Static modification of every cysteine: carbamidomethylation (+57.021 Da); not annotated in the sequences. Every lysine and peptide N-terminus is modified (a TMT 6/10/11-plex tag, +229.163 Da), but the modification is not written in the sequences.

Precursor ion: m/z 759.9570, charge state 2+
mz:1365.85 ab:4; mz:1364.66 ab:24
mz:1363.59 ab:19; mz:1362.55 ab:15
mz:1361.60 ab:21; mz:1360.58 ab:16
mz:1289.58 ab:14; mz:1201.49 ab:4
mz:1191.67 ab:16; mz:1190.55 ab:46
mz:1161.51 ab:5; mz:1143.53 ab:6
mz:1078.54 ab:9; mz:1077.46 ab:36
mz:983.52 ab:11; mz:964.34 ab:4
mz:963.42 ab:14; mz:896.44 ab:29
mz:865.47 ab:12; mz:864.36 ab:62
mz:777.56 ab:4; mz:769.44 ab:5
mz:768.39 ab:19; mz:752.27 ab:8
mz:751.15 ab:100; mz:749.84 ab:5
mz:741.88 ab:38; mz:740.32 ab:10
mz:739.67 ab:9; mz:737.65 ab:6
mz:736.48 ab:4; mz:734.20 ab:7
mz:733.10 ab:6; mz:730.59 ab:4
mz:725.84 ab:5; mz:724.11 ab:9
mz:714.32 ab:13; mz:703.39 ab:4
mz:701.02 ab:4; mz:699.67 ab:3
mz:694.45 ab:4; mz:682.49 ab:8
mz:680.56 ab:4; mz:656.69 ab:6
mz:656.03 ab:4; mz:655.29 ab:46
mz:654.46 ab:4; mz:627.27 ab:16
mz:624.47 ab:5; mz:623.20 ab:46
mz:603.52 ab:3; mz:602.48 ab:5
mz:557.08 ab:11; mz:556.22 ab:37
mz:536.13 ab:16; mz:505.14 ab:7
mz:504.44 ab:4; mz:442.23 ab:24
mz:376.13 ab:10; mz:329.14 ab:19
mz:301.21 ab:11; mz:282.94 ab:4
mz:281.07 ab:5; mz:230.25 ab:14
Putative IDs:
1) VLNVLQSCK 99%
PTMs: only the fixed ones
Calculated mass: 1517.9005 Da
Mass error: -0.7 ppm
Matched intensity: 54%
Cleavages seen: 8 of 8
Organism: Saccharomyces cerevisiae
Observed mass: 1517.899 Da
Fragment assignments:
a1 301.21
b1 329.14
y1 376.13
b2 442.23
y2 536.13
b3 556.22
b3 M+1 557.08
y3 623.20
a4 627.27
b4 655.29
y4-NH3 734.20
b5 768.39
b5 M+1 769.44
y5 864.36
y5 M+1 865.47
b6 896.44
y6 963.42
y6 M+1 964.34
b7 983.52
y7 1077.46
y7 M+1 1078.54
b8 1143.53
y8 1190.55
y8 M+1 1191.67

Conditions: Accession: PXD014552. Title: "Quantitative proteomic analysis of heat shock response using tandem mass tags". The sample analysed here came from Saccharomyces cerevisiae. Fragment tolerance: 0.5 m/z.